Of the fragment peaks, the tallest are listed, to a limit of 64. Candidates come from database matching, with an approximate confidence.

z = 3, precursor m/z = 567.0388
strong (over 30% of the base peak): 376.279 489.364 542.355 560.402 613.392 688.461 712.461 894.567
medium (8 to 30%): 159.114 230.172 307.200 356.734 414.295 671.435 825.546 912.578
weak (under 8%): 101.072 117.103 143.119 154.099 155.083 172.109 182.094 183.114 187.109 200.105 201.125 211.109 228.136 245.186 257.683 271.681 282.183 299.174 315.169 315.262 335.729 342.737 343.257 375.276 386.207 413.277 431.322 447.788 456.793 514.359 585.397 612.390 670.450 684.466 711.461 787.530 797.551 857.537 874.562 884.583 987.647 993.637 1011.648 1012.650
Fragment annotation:
b4 613.392
b5 712.461
y1 376.279
y3 560.402
y2 489.364
b3 542.355
b7-H2O 894.567
y4 688.461
b6 825.546
y4-NH3 671.435
intact tag 230.172
b7 912.578
b2 414.295
int SV-CO 159.114
y6 874.562
a4 585.397
a5 684.466
b1 343.257
y5 787.530
int VQ 228.136
y4-H2O 670.450
int SV 187.109
b8-H2O 993.637
int AQ 200.105
int LS-H2O 183.114
imm Q 101.072
int SVQ 315.169
int LS 201.125
a3 514.359
int AQ-CO 172.109
a1 315.262
y7 987.647
int QAV 299.174
y6-NH3 857.537
int SVQA 386.207
a7 884.583
y2++ 245.186
a6 797.551
b8 M+1 1012.650
b8 1011.648
Assignment: [TMT6plex]-LAQAVLSVQAIK[TMT6plex] (confidence 99%)
PTMs: a TMT 6/10/11-plex tag on the N-terminus and a TMT 6/10/11-plex tag on K12; Formula: C72[13C]8H141N17[15N]2O20; Precursor error: +8.0 ppm; Bonds covered: 11 of 11; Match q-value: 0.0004; Protein's organism: Desulfitobacterium hafniense

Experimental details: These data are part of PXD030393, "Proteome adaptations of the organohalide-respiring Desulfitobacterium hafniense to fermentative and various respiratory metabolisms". The sample comes from Desulfitobacterium hafniense DCB-2. The sample: strain: DCB-2; material: cells; extract: OFF-Gel peptide fraction; fraction: 12. Peptides were produced with trypsin as the protease. The instrument in this experiment was Orbitrap Fusion Lumos; ions were fragmented by HCD.